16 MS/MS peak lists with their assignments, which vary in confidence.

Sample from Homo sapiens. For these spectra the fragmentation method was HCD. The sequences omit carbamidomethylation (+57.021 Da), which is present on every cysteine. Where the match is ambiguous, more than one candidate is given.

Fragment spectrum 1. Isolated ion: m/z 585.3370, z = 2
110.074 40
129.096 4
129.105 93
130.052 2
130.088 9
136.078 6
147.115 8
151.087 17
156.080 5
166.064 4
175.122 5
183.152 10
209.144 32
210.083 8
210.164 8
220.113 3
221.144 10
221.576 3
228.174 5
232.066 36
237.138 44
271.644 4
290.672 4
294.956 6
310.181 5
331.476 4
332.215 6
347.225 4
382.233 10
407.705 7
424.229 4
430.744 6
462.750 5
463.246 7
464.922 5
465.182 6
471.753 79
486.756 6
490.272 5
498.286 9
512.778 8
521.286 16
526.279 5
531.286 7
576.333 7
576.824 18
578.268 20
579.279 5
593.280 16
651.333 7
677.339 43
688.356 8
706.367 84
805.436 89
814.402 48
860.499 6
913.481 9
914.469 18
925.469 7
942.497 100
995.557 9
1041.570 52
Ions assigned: 147.115 [y1 +K] | 310.181 [y2 +Y] | 860.499 [b7] | 430.744 [b7^2+] | 130.088 [y1-NH3] | 463.246 [y7-NH3^2+] | 576.333 [precursor-H2O^2+] | 576.824 [precursor-NH3^2+] | 110.074 [immonium H] | 136.078 [immonium Y]
Potential peptides:
1) ARHKRPNYK, probability 0.40

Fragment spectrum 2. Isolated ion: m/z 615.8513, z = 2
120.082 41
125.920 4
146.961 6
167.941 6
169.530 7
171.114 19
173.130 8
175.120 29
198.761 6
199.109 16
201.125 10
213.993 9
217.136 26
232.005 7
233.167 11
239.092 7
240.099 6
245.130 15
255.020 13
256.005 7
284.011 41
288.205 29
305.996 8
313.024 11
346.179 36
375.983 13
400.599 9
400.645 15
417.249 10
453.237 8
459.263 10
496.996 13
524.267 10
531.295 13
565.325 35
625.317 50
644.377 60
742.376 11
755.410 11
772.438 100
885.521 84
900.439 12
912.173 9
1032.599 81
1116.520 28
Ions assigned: 175.120 [y1 +R] | 288.205 [y2 +I] | 417.249 [y3 +E] | 531.295 [y4 +N] | 644.377 [y5 +L] | 772.438 [y6 +Q] | 885.521 [y7 +L] | 1032.599 [y8 +F] | 565.325 [y9^2+ +P] | 199.109 [b2 +TP] | 346.179 [b3 +F] | 459.263 [b4 +L] | 755.410 [y6-NH3] | 171.114 [a2] | 217.136 [int PF-CO] | 245.130 [int PF] | 120.082 [immonium F]
Potential peptides:
1) TPFLQLNEIR, probability 0.99
Precursor error: +9.1 ppm

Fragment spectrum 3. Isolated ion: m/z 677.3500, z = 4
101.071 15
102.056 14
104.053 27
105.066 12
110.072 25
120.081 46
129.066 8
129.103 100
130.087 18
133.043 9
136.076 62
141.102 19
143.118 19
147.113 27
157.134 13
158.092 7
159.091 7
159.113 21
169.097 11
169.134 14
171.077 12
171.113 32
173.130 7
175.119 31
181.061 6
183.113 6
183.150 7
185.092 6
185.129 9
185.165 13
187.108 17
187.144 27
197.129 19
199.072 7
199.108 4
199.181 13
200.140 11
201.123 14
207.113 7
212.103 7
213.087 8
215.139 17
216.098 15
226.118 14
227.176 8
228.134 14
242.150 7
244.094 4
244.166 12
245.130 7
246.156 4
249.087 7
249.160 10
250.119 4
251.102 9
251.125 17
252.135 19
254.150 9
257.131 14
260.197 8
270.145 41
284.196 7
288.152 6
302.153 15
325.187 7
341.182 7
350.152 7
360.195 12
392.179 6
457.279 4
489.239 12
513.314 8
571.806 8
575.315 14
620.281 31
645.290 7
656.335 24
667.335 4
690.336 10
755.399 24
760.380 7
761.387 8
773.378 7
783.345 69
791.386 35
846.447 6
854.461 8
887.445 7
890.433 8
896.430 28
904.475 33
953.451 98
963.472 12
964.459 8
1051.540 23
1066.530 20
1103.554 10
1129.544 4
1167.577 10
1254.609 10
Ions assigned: 175.119 [y1 +R] | 360.195 [y3 +AN] | 489.239 [y4 +E] | 620.281 [y5 +M] | 783.345 [y6 +Y] | 392.179 [y6^2+] | 896.430 [y7 +L] | 953.451 [y8 +G] | 1066.530 [y9 +L] | 1167.577 [y10 +T] | 1254.609 [y11 +S] | 755.399 [y13^2+ +RV] | 158.092 [y1-NH3] | 761.387 [b13-H2O^2+] | 284.196 [int LGL] | 102.056 [immonium E] | 104.053 [immonium M] | 110.072 [immonium H] | 133.043 [immonium C(cam)] | 136.076 [immonium Y]
Potential peptides:
1) (ac)-VHIMKEGLCSRVSTLGLYMEANR, probability 0.90
Precursor error: +9.5 ppm

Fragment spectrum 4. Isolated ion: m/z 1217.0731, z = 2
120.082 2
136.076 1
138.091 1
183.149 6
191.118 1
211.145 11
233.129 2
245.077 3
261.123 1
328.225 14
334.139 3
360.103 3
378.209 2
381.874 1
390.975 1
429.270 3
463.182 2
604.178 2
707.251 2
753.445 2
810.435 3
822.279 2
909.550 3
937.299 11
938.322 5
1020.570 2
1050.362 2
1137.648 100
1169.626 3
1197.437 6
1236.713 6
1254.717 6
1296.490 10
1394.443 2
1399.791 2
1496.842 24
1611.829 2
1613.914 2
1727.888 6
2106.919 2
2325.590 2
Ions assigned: 328.225 [y3 +PLV] | 429.270 [y4 +T] | 753.445 [y8] | 909.550 [y9 +R] | 1137.648 [y11 +PM] | 1236.713 [y12 +V] | 1399.791 [y13 +Y] | 1496.842 [y14 +P] | 334.139 [b3 +AFD] | 463.182 [b4 +E] | 707.251 [b6 +DE] | 822.279 [b7 +D] | 937.299 [b8 +D] | 1197.437 [b10 +PY] | 1296.490 [b11 +V] | 191.118 [a2] | 183.149 [int PL-CO] | 211.145 [int PL] | 233.129 [int PY-CO] | 245.077 [int DE] | 261.123 [int PY] | 360.103 [int DED] | 120.082 [immonium F] | 136.076 [immonium Y]
Potential peptides:
1) AFDEDEDDPYVPMRPGVATPLV, probability 0.99
Precursor error: +4.5 ppm

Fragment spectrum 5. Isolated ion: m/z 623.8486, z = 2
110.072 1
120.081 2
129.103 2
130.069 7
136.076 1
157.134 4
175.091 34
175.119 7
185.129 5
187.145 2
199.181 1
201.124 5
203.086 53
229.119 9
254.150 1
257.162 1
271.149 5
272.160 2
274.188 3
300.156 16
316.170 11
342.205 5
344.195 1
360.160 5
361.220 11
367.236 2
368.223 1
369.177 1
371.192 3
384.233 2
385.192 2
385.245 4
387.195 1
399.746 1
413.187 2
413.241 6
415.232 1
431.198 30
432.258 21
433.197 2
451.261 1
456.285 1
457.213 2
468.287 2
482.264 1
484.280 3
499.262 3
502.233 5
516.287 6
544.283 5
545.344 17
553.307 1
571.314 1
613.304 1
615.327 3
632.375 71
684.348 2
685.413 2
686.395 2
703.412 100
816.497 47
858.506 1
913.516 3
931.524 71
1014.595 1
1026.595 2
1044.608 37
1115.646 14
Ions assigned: 175.119 [y1 +R] | 274.188 [y2 +V] | 361.220 [y3 +S] | 432.258 [y4 +A] | 545.344 [y5 +L] | 632.375 [y6 +S] | 703.412 [y7 +A] | 816.497 [y8 +L] | 931.524 [y9 +D] | 1044.608 [y10 +L] | 1115.646 [y11 +A] | 203.086 [b2 +MA] | 316.170 [b3 +L] | 431.198 [b4 +D] | 544.283 [b5 +L] | 257.162 [y2-NH3] | 344.195 [y3-NH3] | 415.232 [y4-NH3] | 399.746 [y8-H2O^2+] | 913.516 [y9-H2O] | 1026.595 [y10-H2O] | 413.187 [b4-H2O] | 684.348 [b7-H2O] | 175.091 [a2] | 516.287 [a5] | 157.134 [int AL-CO] | 185.129 [int AL] | 201.124 [int SL] | 229.119 [int LD] | 254.150 [int LAS-H2O] | 272.160 [int LAS] | 300.156 [int ALD] | 342.205 [int LDL] | 385.245 [int LASL] | 413.241 [int ALDL]
Potential peptides:
1) MALDLASLASVR, probability 0.99
Precursor error: +6.0 ppm

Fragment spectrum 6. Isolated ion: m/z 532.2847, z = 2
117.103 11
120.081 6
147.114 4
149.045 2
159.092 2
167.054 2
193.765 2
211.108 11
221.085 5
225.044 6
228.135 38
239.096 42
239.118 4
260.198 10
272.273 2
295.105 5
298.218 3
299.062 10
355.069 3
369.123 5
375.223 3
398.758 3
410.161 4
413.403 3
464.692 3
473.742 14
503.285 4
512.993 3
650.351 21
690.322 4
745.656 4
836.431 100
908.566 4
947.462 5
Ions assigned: 147.114 [y1 +K] | 260.198 [y2 +L] | 375.223 [y3 +D] | 503.285 [y4 +Q] | 650.351 [y5 +F] | 836.431 [y6 +W] | 228.135 [b2 +VQ] | 947.462 [y7-NH3] | 473.742 [y7-H2O^2+] | 211.108 [b2-NH3] | 120.081 [immonium F] | 159.092 [immonium W]
Potential peptides:
1) VQWFQDLK, probability 0.99
Precursor error: +4.7 ppm

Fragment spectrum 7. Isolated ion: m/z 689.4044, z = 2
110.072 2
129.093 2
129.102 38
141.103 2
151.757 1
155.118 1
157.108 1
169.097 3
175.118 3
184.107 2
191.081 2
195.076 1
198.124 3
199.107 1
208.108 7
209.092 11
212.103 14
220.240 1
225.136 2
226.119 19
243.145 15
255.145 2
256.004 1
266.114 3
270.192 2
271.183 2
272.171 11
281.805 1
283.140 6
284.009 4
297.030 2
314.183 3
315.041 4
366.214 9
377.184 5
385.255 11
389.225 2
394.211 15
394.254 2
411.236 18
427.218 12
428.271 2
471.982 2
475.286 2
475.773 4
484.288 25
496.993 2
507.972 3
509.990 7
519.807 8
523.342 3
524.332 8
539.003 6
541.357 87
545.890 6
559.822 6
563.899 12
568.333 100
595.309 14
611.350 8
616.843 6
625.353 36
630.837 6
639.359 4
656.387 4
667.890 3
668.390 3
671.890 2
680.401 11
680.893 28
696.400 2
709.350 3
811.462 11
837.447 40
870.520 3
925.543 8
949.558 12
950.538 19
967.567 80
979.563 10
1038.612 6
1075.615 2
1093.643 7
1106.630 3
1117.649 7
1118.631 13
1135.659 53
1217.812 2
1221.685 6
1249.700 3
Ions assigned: 175.118 [y1 +R] | 272.171 [y2 +P] | 428.271 [y3 +R] | 541.357 [y4 +I] | 656.387 [y5 +D] | 870.520 [y7 +TI] | 967.567 [y8 +P] | 484.288 [y8^2+] | 1038.612 [y9 +A] | 519.807 [y9^2+] | 1135.659 [y10 +P] | 568.333 [y10^2+] | 1249.700 [y11 +N] | 625.353 [y11^2+] | 243.145 [b2 +KN] | 411.236 [b4 +PA] | 837.447 [b8] | 950.538 [b9 +I] | 475.773 [b9^2+] | 1106.630 [b10 +R] | 157.108 [y1-H2O] | 255.145 [y2-NH3] | 523.342 [y4-H2O] | 524.332 [y4-NH3] | 639.359 [y5-NH3] | 949.558 [y8-H2O] | 475.286 [y8-H2O^2+] | 1117.649 [y10-H2O] | 1118.631 [y10-NH3] | 559.822 [y10-NH3^2+] | 616.843 [y11-NH3^2+] | 225.136 [b2-H2O] | 226.119 [b2-NH3] | 394.211 [b4-NH3] | 680.401 [precursor-H2O^2+] | 680.893 [precursor-NH3^2+] | 141.103 [int PA-CO] | 169.097 [int PA] | 184.107 [int NP-CO] | 199.107 [int PT] | 212.103 [int NP] | 270.192 [int IR] | 283.140 [int NPA] | 427.218 [int PTID] | 595.309 [int PAPTID] | 696.400 [int PTIDIR]
Potential peptides:
1) KNPAPTIDIRPR, probability 0.99
Precursor error: +3.9 ppm

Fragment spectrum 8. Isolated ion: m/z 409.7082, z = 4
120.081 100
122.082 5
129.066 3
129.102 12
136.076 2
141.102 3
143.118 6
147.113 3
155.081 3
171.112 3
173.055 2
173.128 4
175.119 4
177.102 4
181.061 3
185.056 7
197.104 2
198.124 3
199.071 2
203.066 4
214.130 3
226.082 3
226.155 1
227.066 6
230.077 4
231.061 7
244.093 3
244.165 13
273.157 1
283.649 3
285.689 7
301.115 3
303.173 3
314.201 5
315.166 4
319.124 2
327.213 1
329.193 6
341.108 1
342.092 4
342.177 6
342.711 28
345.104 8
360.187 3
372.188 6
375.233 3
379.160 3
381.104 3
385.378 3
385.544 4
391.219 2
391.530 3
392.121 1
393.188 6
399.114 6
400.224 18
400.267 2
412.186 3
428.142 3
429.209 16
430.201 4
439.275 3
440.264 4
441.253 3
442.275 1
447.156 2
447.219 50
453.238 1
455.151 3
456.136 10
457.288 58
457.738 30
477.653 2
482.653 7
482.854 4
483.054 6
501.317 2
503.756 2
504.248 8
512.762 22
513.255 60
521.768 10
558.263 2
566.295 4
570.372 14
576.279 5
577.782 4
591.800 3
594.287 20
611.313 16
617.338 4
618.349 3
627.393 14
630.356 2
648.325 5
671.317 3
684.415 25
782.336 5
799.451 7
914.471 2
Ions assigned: 147.113 [y1 +K] | 244.165 [y2 +P] | 400.267 [y3 +R] | 457.288 [y4 +G] | 570.372 [y5 +L] | 285.689 [y5^2+] | 627.393 [y6 +G] | 314.201 [y6^2+] | 684.415 [y7 +G] | 342.711 [y7^2+] | 400.224 [y8^2+ +D] | 914.471 [y9 +D] | 457.738 [y9^2+] | 521.768 [y10^2+ +Q] | 447.219 [b5] | 594.287 [b6 +F] | 129.102 [y1-H2O] | 226.155 [y2-H2O] | 439.275 [y4-H2O] | 440.264 [y4-NH3] | 391.219 [y8-H2O^2+] | 512.762 [y10-H2O^2+] | 513.255 [y10-NH3^2+] | 198.124 [b2-H2O] | 372.188 [b4-H2O] | 429.209 [b5-H2O] | 576.279 [b6-H2O] | 566.295 [a6] | 143.118 [int GL-CO] | 171.112 [int GL] | 173.055 [int DG] | 203.066 [int DD-CO] | 214.130 [int GR] | 230.077 [int DGG] | 231.061 [int DD] | 244.093 [int QD] | 319.124 [int SSSG] | 327.213 [int LGR] | 345.104 [int DDGG] | 379.160 [int SSGF] | 120.081 [immonium F]
Potential peptides:
1) KSSSGFQDDGGLGRPK, probability 0.99
Precursor error: +1.5 ppm

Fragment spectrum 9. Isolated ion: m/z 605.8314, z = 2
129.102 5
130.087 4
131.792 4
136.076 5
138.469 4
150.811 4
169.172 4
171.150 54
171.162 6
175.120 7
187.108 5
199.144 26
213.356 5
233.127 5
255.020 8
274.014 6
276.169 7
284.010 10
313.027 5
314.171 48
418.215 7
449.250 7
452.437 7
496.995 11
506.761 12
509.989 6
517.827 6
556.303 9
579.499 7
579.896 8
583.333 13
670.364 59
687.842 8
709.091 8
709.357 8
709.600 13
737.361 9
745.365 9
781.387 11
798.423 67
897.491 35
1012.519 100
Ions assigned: 175.120 [y1 +R] | 276.169 [y2 +T] | 583.333 [y5 +GHI] | 670.364 [y6 +S] | 798.423 [y7 +Q] | 897.491 [y8 +V] | 449.250 [y8^2+] | 1012.519 [y9 +D] | 506.761 [y9^2+] | 556.303 [y10^2+ +V] | 199.144 [b2 +VV] | 314.171 [b3 +D] | 171.150 [a2]
Potential peptides:
1) VVDVQSGHITR, probability 0.99
Precursor error: +1.4 ppm

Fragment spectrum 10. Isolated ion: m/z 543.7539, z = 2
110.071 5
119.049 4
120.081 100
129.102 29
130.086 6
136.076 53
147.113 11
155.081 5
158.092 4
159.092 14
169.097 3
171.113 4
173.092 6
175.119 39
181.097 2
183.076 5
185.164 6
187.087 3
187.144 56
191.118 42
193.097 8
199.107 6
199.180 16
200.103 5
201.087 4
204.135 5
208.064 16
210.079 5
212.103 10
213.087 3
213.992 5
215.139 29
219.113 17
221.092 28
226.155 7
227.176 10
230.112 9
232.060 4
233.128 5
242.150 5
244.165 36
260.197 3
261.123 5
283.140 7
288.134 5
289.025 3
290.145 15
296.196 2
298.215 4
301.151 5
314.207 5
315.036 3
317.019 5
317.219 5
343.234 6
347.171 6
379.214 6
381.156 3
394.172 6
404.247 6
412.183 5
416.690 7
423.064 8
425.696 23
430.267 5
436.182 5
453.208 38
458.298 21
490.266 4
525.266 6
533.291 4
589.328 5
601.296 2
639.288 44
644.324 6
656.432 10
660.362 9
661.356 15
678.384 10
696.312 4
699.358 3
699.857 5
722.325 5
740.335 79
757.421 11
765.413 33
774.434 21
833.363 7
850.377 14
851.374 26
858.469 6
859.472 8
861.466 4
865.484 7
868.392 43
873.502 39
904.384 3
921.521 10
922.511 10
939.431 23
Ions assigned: 175.119 [y1 +R] | 290.145 [y2 +D] | 453.208 [y3 +Y] | 639.288 [y4 +W] | 740.335 [y5 +T] | 868.392 [y6 +Q] | 939.431 [y7 +A] | 219.113 [b2 +FA] | 347.171 [b3 +Q] | 158.092 [y1-NH3] | 436.182 [y3-NH3] | 722.325 [y5-H2O] | 850.377 [y6-H2O] | 851.374 [y6-NH3] | 425.696 [y6-H2O^2+] | 191.118 [a2] | 200.103 [int AQ] | 212.103 [int QT-H2O] | 230.112 [int QT] | 283.140 [int AQT-H2O] | 288.134 [int TW] | 301.151 [int AQT] | 120.081 [immonium F] | 136.076 [immonium Y] | 159.092 [immonium W]
Potential peptides:
1) FAQTWYDR, probability 0.99
Precursor error: +0.2 ppm

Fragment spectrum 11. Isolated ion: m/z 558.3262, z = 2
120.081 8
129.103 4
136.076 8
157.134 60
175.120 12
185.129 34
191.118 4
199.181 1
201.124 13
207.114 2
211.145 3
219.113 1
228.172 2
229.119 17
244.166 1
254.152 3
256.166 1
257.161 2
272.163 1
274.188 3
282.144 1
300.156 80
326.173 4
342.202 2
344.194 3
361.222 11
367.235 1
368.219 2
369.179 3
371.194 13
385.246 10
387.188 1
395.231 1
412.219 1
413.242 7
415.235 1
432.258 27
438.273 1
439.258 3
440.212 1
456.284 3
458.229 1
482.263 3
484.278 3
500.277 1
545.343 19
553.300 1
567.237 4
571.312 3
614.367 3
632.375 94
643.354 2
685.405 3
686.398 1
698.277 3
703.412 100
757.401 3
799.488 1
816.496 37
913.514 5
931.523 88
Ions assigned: 175.120 [y1 +R] | 274.188 [y2 +V] | 361.222 [y3 +S] | 432.258 [y4 +A] | 545.343 [y5 +L] | 632.375 [y6 +S] | 703.412 [y7 +A] | 816.496 [y8 +L] | 931.523 [y9 +D] | 185.129 [b2 +AL] | 300.156 [b3 +D] | 413.242 [b4 +L] | 484.278 [b5 +A] | 571.312 [b6 +S] | 257.161 [y2-NH3] | 344.194 [y3-NH3] | 415.235 [y4-NH3] | 614.367 [y6-H2O] | 685.405 [y7-H2O] | 913.514 [y9-H2O] | 282.144 [b3-H2O] | 395.231 [b4-H2O] | 553.300 [b6-H2O] | 157.134 [a2] | 272.163 [a3] | 385.246 [a4] | 456.284 [a5] | 201.124 [int SL] | 229.119 [int LD] | 342.202 [int LDL] | 387.188 [int DLAS]
Potential peptides:
1) ALDLASLASVR, probability 0.99
Precursor error: +2.9 ppm

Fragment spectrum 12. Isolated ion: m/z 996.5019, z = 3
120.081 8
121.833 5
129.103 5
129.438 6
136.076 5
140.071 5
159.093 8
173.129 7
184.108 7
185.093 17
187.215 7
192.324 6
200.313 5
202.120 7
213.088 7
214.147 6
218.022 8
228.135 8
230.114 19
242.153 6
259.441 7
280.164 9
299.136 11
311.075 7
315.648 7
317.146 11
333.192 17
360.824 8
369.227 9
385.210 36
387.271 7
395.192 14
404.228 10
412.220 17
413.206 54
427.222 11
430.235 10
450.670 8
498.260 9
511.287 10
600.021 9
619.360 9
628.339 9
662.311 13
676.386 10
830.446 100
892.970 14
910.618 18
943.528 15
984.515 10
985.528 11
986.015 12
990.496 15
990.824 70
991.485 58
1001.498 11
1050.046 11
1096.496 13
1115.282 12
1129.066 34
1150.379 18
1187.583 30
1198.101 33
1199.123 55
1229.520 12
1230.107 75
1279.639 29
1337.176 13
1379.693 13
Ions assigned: 333.192 [y2 +WK] | 404.228 [y3 +A] | 830.446 [y7] | 943.528 [y8 +L] | 985.528 [y17^2+] | 1129.066 [y20^2+ +GET] | 1230.107 [y22^2+ +SD] | 1279.639 [y23^2+ +V] | 1379.693 [y25^2+ +SL] | 230.114 [b2 +QT] | 317.146 [b3 +S] | 430.235 [b4 +L] | 129.103 [y1-H2O] | 628.339 [y5-H2O] | 1198.101 [y22-CH4SO^2+] | 213.088 [b2-NH3] | 299.136 [b3-H2O] | 412.220 [b4-H2O] | 413.206 [b4-NH3] | 511.287 [b5-H2O] | 662.311 [b12-H2O^2+] | 202.120 [a2] | 990.496 [precursor-H2O^3+] | 990.824 [precursor-NH3^3+] | 185.093 [int PS] | 427.222 [int PSLE] | 498.260 [int PSLEA] | 159.093 [immonium W]
Potential peptides:
1) QTSLVSDGETWHVM(ox)GISSLLPSLEAWK, probability 0.90
Precursor error: +3.1 ppm

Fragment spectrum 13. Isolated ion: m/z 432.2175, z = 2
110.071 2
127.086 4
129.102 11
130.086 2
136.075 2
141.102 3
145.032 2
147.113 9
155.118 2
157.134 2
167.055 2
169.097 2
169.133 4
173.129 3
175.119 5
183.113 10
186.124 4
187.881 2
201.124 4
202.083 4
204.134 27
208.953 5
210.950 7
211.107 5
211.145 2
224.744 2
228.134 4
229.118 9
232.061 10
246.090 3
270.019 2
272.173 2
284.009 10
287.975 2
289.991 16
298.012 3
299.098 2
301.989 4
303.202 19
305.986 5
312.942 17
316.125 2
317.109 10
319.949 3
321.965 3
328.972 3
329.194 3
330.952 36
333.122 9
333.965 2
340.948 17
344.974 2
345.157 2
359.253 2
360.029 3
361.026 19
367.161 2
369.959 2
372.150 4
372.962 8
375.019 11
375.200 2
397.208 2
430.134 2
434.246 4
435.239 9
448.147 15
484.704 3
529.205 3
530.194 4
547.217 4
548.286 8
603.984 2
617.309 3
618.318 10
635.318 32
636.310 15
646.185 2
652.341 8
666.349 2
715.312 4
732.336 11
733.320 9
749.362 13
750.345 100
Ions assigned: 147.113 [y1 +K] | 204.134 [y2 +G] | 303.202 [y3 +V] | 434.246 [y4 +M] | 548.286 [y5 +N] | 635.318 [y6 +S] | 750.345 [y7 +N(deam)] | 229.118 [b2 +LN(deam)] | 129.102 [y1-H2O] | 130.086 [y1-NH3] | 186.124 [y2-H2O] | 617.309 [y6-H2O] | 732.336 [y7-H2O] | 733.320 [y7-NH3] | 367.161 [y7-NH3^2+] | 211.107 [b2-H2O] | 201.124 [a2] | 299.098 [int N(deam)SN-H2O] | 317.109 [int N(deam)SN] | 333.122 [int SNM] | 345.157 [int NMV] | 448.147 [int N(deam)SNM]
Potential peptides:
1) LN(deam)SNMVGK, probability 0.99
Precursor error: -1.6 ppm

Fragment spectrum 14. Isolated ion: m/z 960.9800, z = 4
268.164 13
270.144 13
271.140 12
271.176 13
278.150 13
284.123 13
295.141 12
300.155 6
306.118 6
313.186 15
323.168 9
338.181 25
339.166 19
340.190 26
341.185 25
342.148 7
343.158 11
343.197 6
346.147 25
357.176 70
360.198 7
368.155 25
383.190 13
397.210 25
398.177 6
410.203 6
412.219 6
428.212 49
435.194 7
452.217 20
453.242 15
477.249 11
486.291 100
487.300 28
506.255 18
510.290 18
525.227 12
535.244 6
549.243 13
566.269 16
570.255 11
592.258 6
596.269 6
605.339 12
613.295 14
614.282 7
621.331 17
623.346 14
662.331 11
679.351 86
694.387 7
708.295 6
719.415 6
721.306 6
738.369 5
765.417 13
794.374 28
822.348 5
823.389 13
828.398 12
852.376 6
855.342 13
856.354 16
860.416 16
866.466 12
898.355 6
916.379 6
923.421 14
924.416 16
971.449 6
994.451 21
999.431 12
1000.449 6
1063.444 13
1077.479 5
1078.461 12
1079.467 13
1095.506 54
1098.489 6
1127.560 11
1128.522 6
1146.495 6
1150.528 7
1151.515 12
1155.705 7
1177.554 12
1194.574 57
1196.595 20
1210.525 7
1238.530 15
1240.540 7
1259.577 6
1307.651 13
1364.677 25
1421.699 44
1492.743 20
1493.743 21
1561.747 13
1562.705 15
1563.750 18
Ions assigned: 338.181 [y2 +YR] | 452.217 [y3 +N] | 566.269 [y4 +N] | 679.351 [y5 +L] | 794.374 [y6 +D] | 923.421 [y7 +E] | 1095.506 [y9 +TA] | 1194.574 [y10 +V] | 1307.651 [y11 +I] | 1364.677 [y12 +G] | 1421.699 [y13 +G] | 1492.743 [y14 +A] | 1563.750 [y15 +A] | 300.155 [b3 +IEG] | 994.451 [b9] | 435.194 [y3-NH3] | 549.243 [y4-NH3] | 662.331 [y5-NH3] | 1077.479 [y9-H2O] | 1078.461 [y9-NH3] | 1177.554 [y10-NH3] | 738.369 [y14-NH3^2+] | 271.140 [int AQA] | 313.186 [int AQI] | 343.158 [int DLN] | 343.197 [int VKD] | 357.176 [int DIQ] | 428.212 [int DIQA] | 1079.467 [y9-NH3 iso1] | 1493.743 [y14 iso1]
Potential peptides:
1) IEGAQAFYNGSLMAQIVKDIQAAGGIVTAEDLNNYR, probability 0.90
Precursor error: -6.3 ppm

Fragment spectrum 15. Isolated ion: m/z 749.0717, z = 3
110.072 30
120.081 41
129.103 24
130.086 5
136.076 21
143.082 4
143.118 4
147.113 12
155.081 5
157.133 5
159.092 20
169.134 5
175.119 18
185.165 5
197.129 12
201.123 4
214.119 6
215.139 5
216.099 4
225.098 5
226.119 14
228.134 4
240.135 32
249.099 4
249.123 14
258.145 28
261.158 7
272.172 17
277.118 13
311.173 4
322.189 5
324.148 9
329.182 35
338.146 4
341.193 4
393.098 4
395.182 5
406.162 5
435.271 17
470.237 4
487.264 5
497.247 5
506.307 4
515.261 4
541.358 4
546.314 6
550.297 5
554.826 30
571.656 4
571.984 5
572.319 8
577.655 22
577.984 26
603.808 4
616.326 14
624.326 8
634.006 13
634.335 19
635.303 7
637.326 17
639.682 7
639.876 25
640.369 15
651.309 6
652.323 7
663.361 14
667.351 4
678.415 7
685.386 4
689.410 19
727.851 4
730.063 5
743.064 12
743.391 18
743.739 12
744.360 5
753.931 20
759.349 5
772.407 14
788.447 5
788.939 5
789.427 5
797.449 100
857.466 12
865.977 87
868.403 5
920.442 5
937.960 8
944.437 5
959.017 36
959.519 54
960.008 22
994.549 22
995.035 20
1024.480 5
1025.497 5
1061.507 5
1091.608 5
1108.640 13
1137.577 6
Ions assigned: 175.119 [y1 +R] | 272.172 [y2 +P] | 541.358 [y4 +IR] | 678.415 [y5 +H] | 1108.640 [y9] | 554.826 [y9^2+] | 639.876 [y11^2+ +GL] | 689.410 [y12^2+ +V] | 753.931 [y13^2+ +E] | 797.449 [y14^2+ +S] | 865.977 [y15^2+ +H] | 959.017 [y16^2+ +W] | 663.361 [y17^3+ +A] | 730.063 [y19^3+ +SI] | 258.145 [b3 +GSI] | 329.182 [b4 +A] | 515.261 [b5 +W] | 652.323 [b6 +H] | 868.403 [b8 +SE] | 1024.480 [b10 +VG] | 1137.577 [b11 +L] | 667.351 [b13^2+ +PV] | 1091.608 [y9-NH3] | 546.314 [y9-NH3^2+] | 788.447 [y14-H2O^2+] | 788.939 [y14-NH3^2+] | 857.466 [y15-NH3^2+] | 240.135 [b3-H2O] | 311.173 [b4-H2O] | 497.247 [b5-H2O] | 487.264 [a5] | 624.326 [a6] | 743.064 [precursor-H2O^3+] | 743.391 [precursor-NH3^3+] | 169.134 [int PV-CO] | 197.129 [int PV] | 201.123 [int SI] | 225.098 [int HS] | 322.189 [int AHI] | 324.148 [int WH] | 395.182 [int AWH] | 110.072 [immonium H] | 136.076 [immonium Y] | 159.092 [immonium W] | 959.519 [y16^2+ iso1]
Potential peptides:
1) GSIAWHSEVGLPVYAHIRPR, probability 0.99
Precursor error: +0.7 ppm

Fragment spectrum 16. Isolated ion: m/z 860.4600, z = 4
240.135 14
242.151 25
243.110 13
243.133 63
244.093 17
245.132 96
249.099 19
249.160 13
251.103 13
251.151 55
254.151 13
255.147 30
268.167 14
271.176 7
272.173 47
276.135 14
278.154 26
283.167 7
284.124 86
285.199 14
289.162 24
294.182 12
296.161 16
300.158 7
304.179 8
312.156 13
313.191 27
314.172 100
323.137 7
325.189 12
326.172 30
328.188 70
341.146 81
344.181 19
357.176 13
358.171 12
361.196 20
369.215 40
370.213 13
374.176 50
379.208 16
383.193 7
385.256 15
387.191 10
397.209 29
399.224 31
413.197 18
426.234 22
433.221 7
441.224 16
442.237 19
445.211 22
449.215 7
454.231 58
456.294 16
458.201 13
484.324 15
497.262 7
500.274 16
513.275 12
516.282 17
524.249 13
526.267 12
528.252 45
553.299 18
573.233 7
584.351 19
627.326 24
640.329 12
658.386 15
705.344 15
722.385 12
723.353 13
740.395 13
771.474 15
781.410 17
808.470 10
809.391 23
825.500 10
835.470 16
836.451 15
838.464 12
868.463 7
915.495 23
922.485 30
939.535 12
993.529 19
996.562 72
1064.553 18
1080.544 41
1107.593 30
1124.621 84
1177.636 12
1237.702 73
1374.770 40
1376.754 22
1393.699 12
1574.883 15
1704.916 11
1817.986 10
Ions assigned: 272.173 [y2 +PR] | 385.256 [y3 +L] | 456.294 [y4 +A] | 584.351 [y5 +Q] | 825.500 [y7 +QL] | 939.535 [y8 +N] | 996.562 [y9 +G] | 1124.621 [y10 +Q] | 1237.702 [y11 +L] | 1374.770 [y12 +H] | 1574.883 [y14 +SL] | 245.132 [b2 +ML] | 374.176 [b3 +E] | 445.211 [b4 +A] | 868.463 [b16^2+] | 255.147 [y2-NH3] | 808.470 [y7-NH3] | 1107.593 [y10-NH3] | 284.124 [int PEG] | 296.161 [int LEA-H2O] | 300.158 [int EGL] | 314.172 [int LEA] | 370.213 [int QLQ] | 379.208 [int HLQ] | 397.209 [int LPEG]
Potential peptides:
1) MLEALPEGLFQ(deam)HLAALESLHLQGNQLQALPR, probability 0.75
2) MLEALPEGLFQHLAALESLHLQGNQLQALPR at M+1, probability 0.25
The extra dalton could be deamidation or an isotope peak.